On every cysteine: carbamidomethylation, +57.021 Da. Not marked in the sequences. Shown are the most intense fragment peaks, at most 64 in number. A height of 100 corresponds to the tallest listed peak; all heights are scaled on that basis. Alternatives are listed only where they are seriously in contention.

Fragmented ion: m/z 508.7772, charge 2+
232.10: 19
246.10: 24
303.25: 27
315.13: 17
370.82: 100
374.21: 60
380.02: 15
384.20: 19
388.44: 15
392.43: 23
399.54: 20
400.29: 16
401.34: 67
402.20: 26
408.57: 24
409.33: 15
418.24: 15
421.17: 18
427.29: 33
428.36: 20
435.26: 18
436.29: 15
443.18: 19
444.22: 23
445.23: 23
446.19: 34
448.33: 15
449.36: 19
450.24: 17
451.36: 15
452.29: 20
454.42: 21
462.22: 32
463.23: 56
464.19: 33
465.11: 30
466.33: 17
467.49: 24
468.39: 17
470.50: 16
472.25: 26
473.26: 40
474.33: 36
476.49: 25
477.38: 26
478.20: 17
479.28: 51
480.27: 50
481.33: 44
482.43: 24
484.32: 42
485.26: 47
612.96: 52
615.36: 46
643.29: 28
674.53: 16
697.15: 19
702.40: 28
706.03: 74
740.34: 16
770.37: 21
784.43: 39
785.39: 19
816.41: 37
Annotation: y2 +GR (232.10) | y3 +A (303.25) | y4 +A (374.21) | y6 +LQ (615.36) | y7 +S (702.40) | y8 +N (816.41) | y9 2+ +S (452.29) | b3 +LSN (315.13) | b4 +S (402.20) | b6 +LQ (643.29) | b4-H2O (384.20)
Proposed sequence: LSNSLQAAGR
Confidence: firm
Formula: C41H73N15O15
Calculated mass: 1015.5411 Da
Matched intensity: 18%
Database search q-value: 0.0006
Protein's organism: Trypanosoma cruzi
Neutral mass: 1015.540 Da
Residues the ladder does not order: L5-Q6, G9-R10

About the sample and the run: The analysed material came from Trypanosoma cruzi Dm28c. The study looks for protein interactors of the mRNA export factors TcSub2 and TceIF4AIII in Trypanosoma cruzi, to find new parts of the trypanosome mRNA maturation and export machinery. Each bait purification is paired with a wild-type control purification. Sample conditions: strain: Dm28c; genotype: wild type. Protease used: trypsin. Run on LTQ Orbitrap XL ETD. The fragment scans are low resolution (about ±0.5 m/z).